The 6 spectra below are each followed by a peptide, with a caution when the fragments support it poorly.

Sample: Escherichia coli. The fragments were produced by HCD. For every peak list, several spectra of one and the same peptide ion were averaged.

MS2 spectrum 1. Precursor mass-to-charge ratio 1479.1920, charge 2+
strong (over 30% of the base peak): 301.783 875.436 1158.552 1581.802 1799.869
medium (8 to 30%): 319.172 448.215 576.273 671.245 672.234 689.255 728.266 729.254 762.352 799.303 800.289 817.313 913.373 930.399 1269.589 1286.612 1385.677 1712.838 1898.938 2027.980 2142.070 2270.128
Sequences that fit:
1. EEMNNAGAIEVSMPVVQPADLWQESGR (0.99)
Bond coverage: 13 of 26
Ions assigned:
319.172 y3
448.215 y4
576.273 y5
671.245 b6-H2O
672.234 b6-NH3
689.255 b6
728.266 b7-H2O
729.254 b7-NH3
762.352 y6
799.303 b8-H2O
800.289 b8-NH3
817.313 b8
875.436 y7
913.373 b9-NH3
930.399 b9
1269.589 y11-NH3
1286.612 y11
1385.677 y12
1581.802 y14
1712.838 y15
1898.938 y17
2027.980 y18

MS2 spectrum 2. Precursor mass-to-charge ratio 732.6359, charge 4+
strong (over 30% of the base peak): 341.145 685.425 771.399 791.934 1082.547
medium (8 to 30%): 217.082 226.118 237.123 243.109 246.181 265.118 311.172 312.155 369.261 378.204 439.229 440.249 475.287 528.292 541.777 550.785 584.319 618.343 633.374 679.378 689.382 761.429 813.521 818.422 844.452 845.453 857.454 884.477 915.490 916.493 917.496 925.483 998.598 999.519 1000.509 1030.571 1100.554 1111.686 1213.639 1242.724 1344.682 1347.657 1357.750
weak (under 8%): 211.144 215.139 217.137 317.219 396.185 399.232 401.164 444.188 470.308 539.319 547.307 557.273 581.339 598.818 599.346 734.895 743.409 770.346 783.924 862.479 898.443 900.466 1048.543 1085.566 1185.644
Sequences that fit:
1. ERLSLGDLDTLMPQ[Deamidated]DMINAKPISAAVK (0.95)
Bond coverage: 17 of 26
Ions assigned:
211.144 internal PI
215.139 internal TL
217.082 internal DT
246.181 y2
317.219 y3
399.232 b3
401.164 internal GDLD
440.249 internal PISAA
470.308 internal RLSL
475.287 y5
539.319 internal PISAAV
541.777 b10-H2O^2+
550.785 b10^2+
581.339 b5-H2O
598.818 b11-NH3^2+
599.346 b5
679.378 y13^2+
685.425 y7
734.895 y14-H2O^2+
743.409 a7
771.399 b7
783.924 y15-NH3^2+
813.521 y8
818.422 b22^3+
884.477 b8
998.598 y10
999.519 b9
1000.509 b9 isotope
1082.547 b10-H2O
1100.554 b10
1111.686 y11
1185.644 a11
1213.639 b11
1242.724 y12
1344.682 b12
1357.750 y13

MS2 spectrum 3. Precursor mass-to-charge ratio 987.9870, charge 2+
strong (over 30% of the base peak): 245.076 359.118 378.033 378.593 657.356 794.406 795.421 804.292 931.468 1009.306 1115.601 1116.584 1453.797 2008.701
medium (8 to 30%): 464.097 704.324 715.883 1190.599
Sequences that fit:
1. DQN[Deamidated]YPGAIAIHHPNVAEK (0.80)
2. DQ[Deamidated]NYPGAIAIHHPNVAEK (0.10)
Ions assigned (first sequence):
359.118 b3
657.356 y6
794.406 y7
795.421 y7 isotope
931.468 y8
1115.601 y10
1453.797 y14

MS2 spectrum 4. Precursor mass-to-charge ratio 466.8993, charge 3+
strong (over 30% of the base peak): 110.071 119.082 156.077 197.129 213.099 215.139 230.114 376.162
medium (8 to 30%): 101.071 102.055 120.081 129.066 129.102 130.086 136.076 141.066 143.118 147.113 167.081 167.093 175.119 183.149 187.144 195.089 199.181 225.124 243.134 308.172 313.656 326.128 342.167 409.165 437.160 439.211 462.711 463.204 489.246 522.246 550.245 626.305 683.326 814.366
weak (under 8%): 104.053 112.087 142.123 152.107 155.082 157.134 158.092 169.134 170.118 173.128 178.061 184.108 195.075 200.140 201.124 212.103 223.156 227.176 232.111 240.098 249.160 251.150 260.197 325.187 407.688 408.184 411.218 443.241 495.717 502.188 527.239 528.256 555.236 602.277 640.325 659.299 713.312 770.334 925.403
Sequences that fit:
1. ELLTQMGHLYGH (0.99)
Bond coverage: 9 of 11
Ions assigned:
101.071 imm(Q)
102.055 a1
104.053 imm(M)
110.071 imm(H)
136.076 imm(Y)
156.077 y1
195.089 y2-H2O
199.181 internal LL-CO
212.103 internal TQ-H2O
213.099 y2
215.139 a2
223.156 internal HL-CO
225.124 b2-H2O
227.176 internal LL
230.114 internal TQ
243.134 b2
251.150 internal HL
308.172 internal GHL
313.656 y5^2+
326.128 internal MGH
342.167 y6^2+
376.162 y3
407.688 y7^2+
408.184 y7^2+ isotope
439.211 internal MGHL
463.204 y8-NH3^2+
489.246 y4
522.246 y9^2+
626.305 y5
683.326 y6
814.366 y7
925.403 y8-NH3

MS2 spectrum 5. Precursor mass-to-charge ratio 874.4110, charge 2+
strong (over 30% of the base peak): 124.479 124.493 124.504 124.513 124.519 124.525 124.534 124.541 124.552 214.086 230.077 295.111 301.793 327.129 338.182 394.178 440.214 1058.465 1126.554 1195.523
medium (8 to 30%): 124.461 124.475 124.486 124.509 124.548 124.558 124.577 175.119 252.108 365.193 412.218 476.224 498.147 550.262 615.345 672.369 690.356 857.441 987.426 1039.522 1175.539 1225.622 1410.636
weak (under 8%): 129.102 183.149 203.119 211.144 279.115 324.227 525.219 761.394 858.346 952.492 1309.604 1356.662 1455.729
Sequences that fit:
1. DNPLLHAGHNEPDYR (0.99)
Bond coverage: 9 of 14
Ions assigned:
175.119 y1
230.077 b2
324.227 internal PLL
327.129 b3
338.182 y2
412.218 a4
440.214 b4
550.262 y4
690.356 b6
761.394 b7
987.426 y8
1058.465 y9
1195.523 y10
1410.636 b13

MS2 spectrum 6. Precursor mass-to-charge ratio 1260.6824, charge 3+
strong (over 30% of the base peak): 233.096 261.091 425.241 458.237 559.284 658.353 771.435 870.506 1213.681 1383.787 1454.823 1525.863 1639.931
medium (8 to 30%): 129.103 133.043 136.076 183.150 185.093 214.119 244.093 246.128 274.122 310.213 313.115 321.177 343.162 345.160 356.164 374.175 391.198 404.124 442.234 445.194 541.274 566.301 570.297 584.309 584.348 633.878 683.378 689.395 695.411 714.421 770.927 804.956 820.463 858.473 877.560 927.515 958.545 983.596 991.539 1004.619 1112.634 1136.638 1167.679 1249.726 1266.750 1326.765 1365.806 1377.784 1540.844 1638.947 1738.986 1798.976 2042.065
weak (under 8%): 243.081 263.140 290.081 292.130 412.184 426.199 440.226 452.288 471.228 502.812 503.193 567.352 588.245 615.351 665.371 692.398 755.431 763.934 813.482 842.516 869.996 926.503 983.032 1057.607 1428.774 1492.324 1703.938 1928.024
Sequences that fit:
1. EMLPLVDKPLIQYVVNEC[Carbamidomethyl]IAAGITEIVLVTHSSK (0.99)
Bond coverage: 28 of 33
Ions assigned:
129.103 y1-H2O
133.043 imm(C(cam))
136.076 imm(Y)
214.119 internal VN
233.096 a2
243.081 b2-H2O
244.093 internal NE
246.128 internal C[Carbamidomethyl]I-CO
261.091 b2
263.140 internal YV
274.122 internal C[Carbamidomethyl]I
290.081 internal EC[Carbamidomethyl]
292.130 internal QY
310.213 internal PLV
321.177 y3
343.162 internal VNE
345.160 internal C[Carbamidomethyl]IA
356.164 b3-H2O
374.175 b3
391.198 internal QYV
404.124 internal NEC[Carbamidomethyl]
425.241 internal PLVD
440.226 y4-H2O
442.234 internal VVNE
452.288 internal PLIQ
458.237 y4
471.228 b4
503.193 internal VNEC[Carbamidomethyl]
541.274 y5-H2O
559.284 y5
566.301 b5-H2O
584.309 b5
615.351 internal PLIQY
658.353 y6
665.371 b6-H2O
683.378 b6
689.395 b12^2+
692.398 y13^2+
714.421 internal PLIQYV
770.927 b13^2+
771.435 y7
820.463 b14^2+
869.996 b15^2+
870.506 y8
926.503 b8
983.032 b17-NH3^2+
983.596 y9
991.539 b17^2+
1112.634 y10
1136.638 b10
1213.681 y11
1249.726 b11
1326.765 y12
1377.784 b12
1383.787 y13
1454.823 y14
1525.863 y15
1540.844 b13
1638.947 y16
1639.931 y16 isotope
1703.938 y31^2+
1738.986 b15
1798.976 y17
1928.024 y18
2042.065 y19